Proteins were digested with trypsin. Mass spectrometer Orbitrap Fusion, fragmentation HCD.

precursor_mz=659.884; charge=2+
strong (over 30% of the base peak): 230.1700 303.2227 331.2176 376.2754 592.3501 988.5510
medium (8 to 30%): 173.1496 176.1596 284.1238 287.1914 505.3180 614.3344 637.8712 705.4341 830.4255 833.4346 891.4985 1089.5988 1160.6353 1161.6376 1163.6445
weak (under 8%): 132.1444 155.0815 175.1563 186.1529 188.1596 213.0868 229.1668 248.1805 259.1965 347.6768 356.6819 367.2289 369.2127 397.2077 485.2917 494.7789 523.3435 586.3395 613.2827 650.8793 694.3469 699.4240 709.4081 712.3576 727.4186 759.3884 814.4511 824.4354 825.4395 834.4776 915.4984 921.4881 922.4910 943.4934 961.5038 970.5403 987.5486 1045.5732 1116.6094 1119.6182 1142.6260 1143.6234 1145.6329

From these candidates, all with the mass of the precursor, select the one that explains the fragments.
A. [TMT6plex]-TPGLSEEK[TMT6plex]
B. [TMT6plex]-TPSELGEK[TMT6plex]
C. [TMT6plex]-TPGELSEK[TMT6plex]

C = [TMT6plex]-TPGELSEK[TMT6plex]. A count of matched b and y ions gives 10 for A, 8 for B and 14 for C.

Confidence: very high, 99%
Assigned peaks: [(155.08, "int PG"), (230.17, "whole tag"), (284.12, "int PGE"), (303.22, "a1"), (331.22, "b1"), (376.28, "y1"), (397.21, "int PGEL"), (485.29, "b3"), (494.78, "y7 2+"), (505.32, "y2"), (586.34, "a4"), (592.35, "y3"), (613.28, "int PGELSE"), (614.33, "b4"), (650.88, "precursor-H2O 2+"), (699.42, "a5"), (705.43, "y4"), (709.41, "b5-H2O"), (727.42, "b5"), (814.45, "b6"), (834.48, "y5"), (891.50, "y6"), (915.50, "a7"), (943.49, "b7"), (970.54, "y7-H2O"), (988.55, "y7")]